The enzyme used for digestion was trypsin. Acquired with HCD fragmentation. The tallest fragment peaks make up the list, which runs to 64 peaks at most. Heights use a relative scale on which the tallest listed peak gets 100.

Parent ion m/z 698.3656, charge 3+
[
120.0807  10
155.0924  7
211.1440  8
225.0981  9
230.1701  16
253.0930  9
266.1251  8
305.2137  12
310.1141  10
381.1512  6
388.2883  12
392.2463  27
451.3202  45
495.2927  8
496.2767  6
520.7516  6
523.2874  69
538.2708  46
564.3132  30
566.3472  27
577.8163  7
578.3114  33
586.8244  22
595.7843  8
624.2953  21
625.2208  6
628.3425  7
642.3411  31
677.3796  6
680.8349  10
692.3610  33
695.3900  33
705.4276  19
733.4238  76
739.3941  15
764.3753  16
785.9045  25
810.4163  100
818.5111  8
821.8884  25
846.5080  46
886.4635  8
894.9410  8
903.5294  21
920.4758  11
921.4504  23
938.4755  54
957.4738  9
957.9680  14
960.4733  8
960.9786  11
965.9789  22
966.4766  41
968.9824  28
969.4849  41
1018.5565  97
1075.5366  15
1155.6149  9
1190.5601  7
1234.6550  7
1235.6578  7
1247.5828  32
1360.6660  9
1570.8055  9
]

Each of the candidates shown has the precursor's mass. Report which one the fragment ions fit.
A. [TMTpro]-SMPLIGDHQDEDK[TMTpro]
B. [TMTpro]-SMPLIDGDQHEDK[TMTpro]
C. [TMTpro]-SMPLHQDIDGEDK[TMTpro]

Choice A ([TMTpro]-SMPLIGDHQDEDK[TMTpro]).

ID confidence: secure
Labelled peaks: [(211.14, "internal PL"), (225.10, "internal DH-CO"), (253.09, "internal DH"), (266.13, "internal HQ"), (305.21, "tag ion"), (310.11, "internal GDH"), (381.15, "internal DHQ"), (392.25, "b1"), (451.32, "y1"), (495.29, "a2"), (496.28, "internal PLIGD"), (523.29, "b2"), (538.27, "y6^2+"), (566.35, "y2"), (578.31, "b8^2+"), (595.78, "y7^2+"), (624.30, "y8^2+"), (642.34, "b9^2+"), (677.38, "y3-H2O"), (680.83, "y9^2+"), (692.36, "prec-H2O^3+"), (695.39, "y3"), (705.43, "a4"), (733.42, "b4"), (764.38, "b11^2+"), (785.90, "y11^2+"), (810.42, "y4"), (818.51, "a5"), (821.89, "b12^2+"), (846.51, "b5"), (903.53, "b6"), (921.45, "y5-NH3"), (938.48, "y5"), (1018.56, "b7"), (1075.54, "y6"), (1155.61, "b8"), (1190.56, "y7"), (1247.58, "y8"), (1360.67, "y9"), (1570.81, "y11")]